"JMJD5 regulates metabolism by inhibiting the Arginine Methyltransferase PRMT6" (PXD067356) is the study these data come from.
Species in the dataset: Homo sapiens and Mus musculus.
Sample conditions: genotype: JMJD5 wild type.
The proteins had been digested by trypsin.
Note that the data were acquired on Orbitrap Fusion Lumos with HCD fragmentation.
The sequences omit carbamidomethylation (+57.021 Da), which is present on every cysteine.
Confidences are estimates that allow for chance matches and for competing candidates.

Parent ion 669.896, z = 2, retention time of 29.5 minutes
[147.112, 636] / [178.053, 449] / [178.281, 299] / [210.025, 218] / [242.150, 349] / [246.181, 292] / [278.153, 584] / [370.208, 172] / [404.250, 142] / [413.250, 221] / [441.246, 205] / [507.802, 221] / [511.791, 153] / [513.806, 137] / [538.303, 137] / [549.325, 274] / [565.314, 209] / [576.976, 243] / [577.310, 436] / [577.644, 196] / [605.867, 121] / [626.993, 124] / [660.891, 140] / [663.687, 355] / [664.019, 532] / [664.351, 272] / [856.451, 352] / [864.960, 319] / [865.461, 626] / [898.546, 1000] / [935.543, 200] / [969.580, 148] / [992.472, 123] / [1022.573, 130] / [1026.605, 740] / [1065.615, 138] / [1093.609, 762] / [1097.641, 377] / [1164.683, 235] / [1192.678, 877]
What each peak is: {"147.112": "y1", "246.181": "y2", "404.250": "y4", "898.546": "y9", "969.580": "y10", "1026.605": "y11", "513.806": "y11++", "1097.641": "y12", "549.325": "y12++", "605.867": "y13++", "242.150": "b3", "370.208": "b5", "441.246": "b6", "538.303": "b7", "935.543": "b11", "1022.573": "b12", "511.791": "b12++", "1093.609": "b13", "1192.678": "b14", "413.250": "a6", "1065.615": "a13", "1164.683": "a14", "660.891": "precursor-H2O++"}
Ranking: {"AGLAGAPARAVSAVK": "99%"}
Mods: none | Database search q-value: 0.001 | Organism: Homo sapiens | Measured neutral mass: 1337.777 Da | Peptide ends: one end was not made by the enzyme | Order taken from the database: A1-G2, A8-V11